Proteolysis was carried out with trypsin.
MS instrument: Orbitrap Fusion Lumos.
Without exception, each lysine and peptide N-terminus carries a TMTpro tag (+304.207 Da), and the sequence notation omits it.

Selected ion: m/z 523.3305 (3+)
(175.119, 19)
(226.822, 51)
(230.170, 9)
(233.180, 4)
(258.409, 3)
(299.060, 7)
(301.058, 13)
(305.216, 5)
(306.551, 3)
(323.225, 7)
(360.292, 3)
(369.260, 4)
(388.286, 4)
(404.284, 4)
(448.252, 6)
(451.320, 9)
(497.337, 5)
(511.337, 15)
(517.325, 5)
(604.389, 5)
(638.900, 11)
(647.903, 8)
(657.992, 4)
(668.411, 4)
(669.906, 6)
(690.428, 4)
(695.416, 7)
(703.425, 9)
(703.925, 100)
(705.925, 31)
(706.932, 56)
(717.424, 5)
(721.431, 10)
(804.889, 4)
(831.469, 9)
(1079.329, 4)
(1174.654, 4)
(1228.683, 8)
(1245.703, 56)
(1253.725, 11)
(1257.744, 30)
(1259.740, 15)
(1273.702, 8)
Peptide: KNGLVSSVR (0.99)
Calculated monoisotopic mass: 1566.9703 Da | Backbone bonds with an ion: 7 of 8 | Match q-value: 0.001 | Order not shown by the fragments: G3-L4
Peak labels:
175.119: y1
305.216: cleaved tag
369.260: b1^2
448.252: y4
511.337: b4^2
517.325: prec-H2O^3
604.389: b6^2
638.900: b7-H2O^2
647.903: b7^2
717.424: y7
831.469: y8